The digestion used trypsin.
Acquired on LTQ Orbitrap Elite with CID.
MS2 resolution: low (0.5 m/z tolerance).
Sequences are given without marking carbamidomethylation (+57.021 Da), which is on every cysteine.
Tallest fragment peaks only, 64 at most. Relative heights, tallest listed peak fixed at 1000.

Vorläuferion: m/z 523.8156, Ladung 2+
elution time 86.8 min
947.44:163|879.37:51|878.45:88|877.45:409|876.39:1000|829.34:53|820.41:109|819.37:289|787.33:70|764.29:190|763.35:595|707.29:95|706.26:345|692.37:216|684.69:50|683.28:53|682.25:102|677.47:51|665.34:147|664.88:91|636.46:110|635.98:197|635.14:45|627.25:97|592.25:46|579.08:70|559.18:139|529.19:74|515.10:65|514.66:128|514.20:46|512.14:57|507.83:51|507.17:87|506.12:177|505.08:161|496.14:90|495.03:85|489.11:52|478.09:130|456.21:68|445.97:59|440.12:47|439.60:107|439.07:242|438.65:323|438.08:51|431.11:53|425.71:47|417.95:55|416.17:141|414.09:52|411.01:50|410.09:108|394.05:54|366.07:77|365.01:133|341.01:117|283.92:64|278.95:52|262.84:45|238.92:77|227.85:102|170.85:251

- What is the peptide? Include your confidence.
  VALGDLLFAK
Confidence: 0.99
Competing matches: -

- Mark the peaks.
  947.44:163 [y_9]|879.37:51 [?]|878.45:88 [?]|877.45:409 [y_8 isotope]|876.39:1000 [y_8]|829.34:53 [b_8]|820.41:109 [?]|819.37:289 [?]|787.33:70 [?]|764.29:190 [y_7 isotope]|763.35:595 [y_7]|707.29:95 [y_6 isotope]|706.26:345 [y_6]|692.37:216 [?]|684.69:50 [?]|683.28:53 [b_7 isotope]|682.25:102 [b_7]|677.47:51 [?]|665.34:147 [?]|664.88:91 [?]|636.46:110 [?]|635.98:197 [?]|635.14:45 [?]|627.25:97 [?]|592.25:46 [?]|579.08:70 [?]|559.18:139 [?]|529.19:74 [?]|515.10:65 [?]|514.66:128 [parent-H2O++]|514.20:46 [?]|512.14:57 [?]|507.83:51 [?]|507.17:87 [?]|506.12:177 [?]|505.08:161 [?]|496.14:90 [?]|495.03:85 [?]|489.11:52 [?]|478.09:130 [y_4]|456.21:68 [b_5]|445.97:59 [?]|440.12:47 [?]|439.60:107 [?]|439.07:242 [?]|438.65:323 [y_8++]|438.08:51 [b_5-H2O]|431.11:53 [?]|425.71:47 [?]|417.95:55 [?]|416.17:141 [?]|414.09:52 [?]|411.01:50 [?]|410.09:108 [?]|394.05:54 [?]|366.07:77 [?]|365.01:133 [y_3]|341.01:117 [b_4]|283.92:64 [b_3]|278.95:52 [?]|262.84:45 [?]|238.92:77 [?]|227.85:102 [?]|170.85:251 [b_2]

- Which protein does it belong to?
  Iron response transcriptional regulator IrrA (irrA, A0ACD5F4B7, Rhizobium leguminosarum), residues 25 to 34; number of other genes with the same peptide: 2.